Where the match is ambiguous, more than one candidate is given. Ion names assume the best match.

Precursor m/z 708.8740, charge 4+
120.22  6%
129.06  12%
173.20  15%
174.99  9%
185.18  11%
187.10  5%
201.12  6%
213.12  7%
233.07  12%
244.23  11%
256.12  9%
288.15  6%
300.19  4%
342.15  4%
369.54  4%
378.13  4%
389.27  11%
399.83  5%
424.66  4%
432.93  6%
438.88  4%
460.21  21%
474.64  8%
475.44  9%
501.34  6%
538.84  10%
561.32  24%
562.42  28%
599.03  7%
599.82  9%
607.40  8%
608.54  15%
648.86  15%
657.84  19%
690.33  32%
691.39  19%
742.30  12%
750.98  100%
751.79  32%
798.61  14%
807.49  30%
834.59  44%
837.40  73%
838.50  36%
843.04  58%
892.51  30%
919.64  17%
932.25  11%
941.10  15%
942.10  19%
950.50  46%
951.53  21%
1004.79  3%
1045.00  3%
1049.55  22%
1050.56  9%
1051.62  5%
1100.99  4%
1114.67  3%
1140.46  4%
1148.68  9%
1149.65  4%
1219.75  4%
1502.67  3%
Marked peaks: y(1)+ +R at 174.99, y(2)+ +L at 288.15, y(3)+ +T at 389.27, y(4)+ +A at 460.21, y(5)+ +T at 561.32, y(6)+ +E at 690.33, y(7)+ +F at 837.40, y(8)+ +L at 950.50, y(9)+ +V at 1049.55, y(10)+ +V at 1148.68, y(11)+ +A at 1219.75, b(2)+ +RV at 256.12, b(10)++ at 608.54, b(13)++ +VAD at 750.98, b(14)++ +L at 807.49, b(14)+++ at 538.84, b(15)++ +A at 843.04, b(15)+++ at 562.42, b(16)++ +V at 892.51, b(17)++ +V at 942.10, b(14)-H2O++ at 798.61, a(1)+ at 129.06, b(11)++ or y(12)-H2O++ at 657.84, b(13)-NH3++ or b(13)-H2O++ at 742.30, y(6)+ iso1 at 691.39, y(7)+ iso1 at 838.50, y(8)+ iso1 at 951.53, y(9)+ iso1 at 1050.56, y(10)+ iso1 at 1149.65
Top hit: RVKENEDDQTVADLAVVLFETATLR
Reliability: very high, 99%
Formula: C122H202N34O43
Intensity explained: 69%
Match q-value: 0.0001
Precursor neutral mass: 2831.467 Da
Residues whose order the peaks leave open: R1-V2, K3-T10, V11-D13

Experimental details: Biological source: Xenopus laevis. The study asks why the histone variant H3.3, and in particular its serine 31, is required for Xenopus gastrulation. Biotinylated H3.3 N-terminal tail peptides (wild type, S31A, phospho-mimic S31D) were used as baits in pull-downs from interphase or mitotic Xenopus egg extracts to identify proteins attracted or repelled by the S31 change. Sample conditions: material: egg extract; extract: biotinylated H3.3 N-terminal tail peptide pull-down, streptavidin beads. Proteolytic enzyme: trypsin. Acquisition: HCD on Orbitrap Fusion. Fragment masses are of low resolution, good to about 0.5 m/z.